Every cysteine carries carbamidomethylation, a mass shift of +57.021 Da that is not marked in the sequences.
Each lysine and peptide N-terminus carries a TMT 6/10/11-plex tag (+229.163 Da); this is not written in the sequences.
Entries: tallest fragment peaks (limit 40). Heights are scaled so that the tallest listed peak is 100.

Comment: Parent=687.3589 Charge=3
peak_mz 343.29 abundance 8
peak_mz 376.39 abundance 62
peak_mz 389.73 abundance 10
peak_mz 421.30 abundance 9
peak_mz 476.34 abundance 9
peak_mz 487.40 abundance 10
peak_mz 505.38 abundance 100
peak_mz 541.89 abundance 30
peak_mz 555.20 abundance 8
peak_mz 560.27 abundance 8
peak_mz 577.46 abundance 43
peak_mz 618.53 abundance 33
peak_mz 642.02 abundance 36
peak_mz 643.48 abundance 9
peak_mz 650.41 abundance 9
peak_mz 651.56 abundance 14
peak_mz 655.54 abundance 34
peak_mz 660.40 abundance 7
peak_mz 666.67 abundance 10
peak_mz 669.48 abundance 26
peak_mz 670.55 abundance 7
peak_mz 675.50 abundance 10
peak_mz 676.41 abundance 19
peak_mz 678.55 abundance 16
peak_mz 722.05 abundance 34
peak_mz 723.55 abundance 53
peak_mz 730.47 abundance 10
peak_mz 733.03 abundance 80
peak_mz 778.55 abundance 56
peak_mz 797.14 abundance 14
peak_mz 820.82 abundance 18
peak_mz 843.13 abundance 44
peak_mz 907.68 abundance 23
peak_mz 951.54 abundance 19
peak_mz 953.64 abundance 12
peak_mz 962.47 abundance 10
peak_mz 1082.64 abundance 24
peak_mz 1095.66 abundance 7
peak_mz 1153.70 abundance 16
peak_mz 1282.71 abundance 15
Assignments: {"376.39": "y1", "505.38": "y2", "618.53": "y3", "778.55": "y4", "389.73": "y4^2+", "907.68": "y5", "555.20": "y7^2+", "669.48": "y9^2+", "343.29": "b1", "723.55": "b5", "951.54": "b7", "476.34": "b7^2+", "1082.64": "b8", "541.89": "b8^2+", "1153.70": "b9", "577.46": "b9^2+", "1282.71": "b10", "642.02": "b10^2+", "722.05": "b11^2+", "843.13": "b13^2+", "487.40": "y2-H2O", "660.40": "y9-H2O^2+"}
Candidate peptides: {"LGPPEPMMAECLEK": "firm, 99%"}
Precursor error: -0.4 ppm
Bond coverage: 9 of 13
Protein's organism: Homo sapiens

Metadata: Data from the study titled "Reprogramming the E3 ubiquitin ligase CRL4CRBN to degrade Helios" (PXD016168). The sample was obtained from Homo sapiens. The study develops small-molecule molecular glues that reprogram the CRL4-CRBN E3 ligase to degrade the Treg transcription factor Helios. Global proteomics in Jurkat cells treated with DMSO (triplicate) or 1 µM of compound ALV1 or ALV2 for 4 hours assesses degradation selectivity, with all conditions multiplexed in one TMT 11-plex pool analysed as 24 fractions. Conditions of this sample: run type: fraction series; strain: Jurkat; material: cells; health: T-cell acute lymphoblastic leukemia cell line; time: 4 hours; tmt channels: vehicle (DMSO) x3, ALV1 1 µM, ALV2 1 µM; fraction: 16. Protein digestion was performed with trypsin. Acquired on Orbitrap Fusion Lumos with CID. Low-resolution MS/MS; allow 0.5 m/z on fragment masses.